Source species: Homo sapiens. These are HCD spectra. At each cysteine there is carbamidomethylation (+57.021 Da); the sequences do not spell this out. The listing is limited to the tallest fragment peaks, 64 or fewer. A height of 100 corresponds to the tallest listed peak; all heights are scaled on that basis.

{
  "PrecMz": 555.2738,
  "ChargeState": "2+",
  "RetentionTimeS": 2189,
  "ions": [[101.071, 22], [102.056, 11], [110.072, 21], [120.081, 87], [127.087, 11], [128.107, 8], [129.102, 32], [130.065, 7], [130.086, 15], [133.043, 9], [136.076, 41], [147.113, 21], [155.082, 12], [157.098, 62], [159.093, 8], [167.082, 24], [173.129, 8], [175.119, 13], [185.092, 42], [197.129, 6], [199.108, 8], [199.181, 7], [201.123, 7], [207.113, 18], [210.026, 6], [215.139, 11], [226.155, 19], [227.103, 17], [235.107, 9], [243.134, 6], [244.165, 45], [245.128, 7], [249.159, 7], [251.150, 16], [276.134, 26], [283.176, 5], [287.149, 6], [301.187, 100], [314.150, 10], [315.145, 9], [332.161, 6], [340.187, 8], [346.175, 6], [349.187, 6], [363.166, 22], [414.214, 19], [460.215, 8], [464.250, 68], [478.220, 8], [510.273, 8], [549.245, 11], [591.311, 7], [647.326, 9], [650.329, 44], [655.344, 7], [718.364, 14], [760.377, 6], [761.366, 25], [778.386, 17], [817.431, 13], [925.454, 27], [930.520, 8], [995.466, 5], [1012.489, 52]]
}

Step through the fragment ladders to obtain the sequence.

Precursor m/z 555.2738 at 2+ works out to 1108.533 Da neutral mass.

Reading the y ions from the C-terminus, with water plus a proton (19.018) as the start:
y1 147.113: +128.095 = K
y2 244.165: +97.052 = P
y3 301.187: +57.022 = G
y4 464.250: +163.063 = Y
y5 650.329: +186.079 = W
y6 778.386: +128.057 = Q
y7 925.454: +147.068 = F
y8 1012.489: +87.035 = S
Subtracting the last y ion from MH+: 97.05 = P

b ions, from the N-terminus, starting at a proton (1.007):
b2 185.092: +184.085 = maybe P + S; order not shown
b3 332.161: +147.069 = F
b4 460.215: +128.054 = Q

Spectrum assigned to PSFQWYGPK (calc. 1108.534 Da).

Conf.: secure
Identified fragments:
101.07: Imm-Q
120.08: Imm-F
127.09: internal GP-CO
129.10: y_1-H2O
130.09: y_1-NH3
136.08: Imm-Y
147.11: y_1
155.08: internal GP
157.10: a_2
159.09: Imm-W
167.08: b_2-H2O
185.09: b_2
207.11: internal SF-CO
226.16: y_2-H2O
235.11: internal SF
244.17: y_2
276.13: internal FQ
283.18: y_3-H2O
287.15: internal QW-CO
301.19: y_3
314.15: b_3-H2O
315.15: internal QW
332.16: b_3
363.17: internal SFQ
460.22: b_4
464.25: y_4
549.25: internal SFQW
650.33: y_5
761.37: y_6-NH3
778.39: y_6
925.45: y_7
995.47: y_8-NH3
1012.49: y_8